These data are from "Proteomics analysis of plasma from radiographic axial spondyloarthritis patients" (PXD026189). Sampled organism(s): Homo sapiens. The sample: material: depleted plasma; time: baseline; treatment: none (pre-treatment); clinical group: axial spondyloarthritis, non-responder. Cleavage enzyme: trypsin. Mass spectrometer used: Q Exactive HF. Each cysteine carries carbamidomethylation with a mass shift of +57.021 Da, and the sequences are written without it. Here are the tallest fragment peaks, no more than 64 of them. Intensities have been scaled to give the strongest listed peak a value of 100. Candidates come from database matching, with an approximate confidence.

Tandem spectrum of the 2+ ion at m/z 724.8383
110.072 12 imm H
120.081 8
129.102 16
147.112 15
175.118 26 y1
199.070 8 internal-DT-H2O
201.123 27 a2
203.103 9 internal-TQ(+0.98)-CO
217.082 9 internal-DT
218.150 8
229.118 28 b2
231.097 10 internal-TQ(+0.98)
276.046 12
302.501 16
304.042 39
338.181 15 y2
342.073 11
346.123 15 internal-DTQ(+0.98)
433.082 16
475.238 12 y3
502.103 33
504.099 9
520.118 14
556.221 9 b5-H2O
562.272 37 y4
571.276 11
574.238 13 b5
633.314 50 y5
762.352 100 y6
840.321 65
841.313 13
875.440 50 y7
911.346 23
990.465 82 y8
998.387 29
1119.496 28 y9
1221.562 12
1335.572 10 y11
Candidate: IDTQ(+0.98)DIEASHYR
Match probability: 0.99
Modifications: deamidation on Q4; Formula: C61H93N17O24; Calculated mass: 1447.6579 Da; Bond coverage: 11 of 11; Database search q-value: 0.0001; Species: Homo sapiens; Measured neutral mass: 1447.662 Da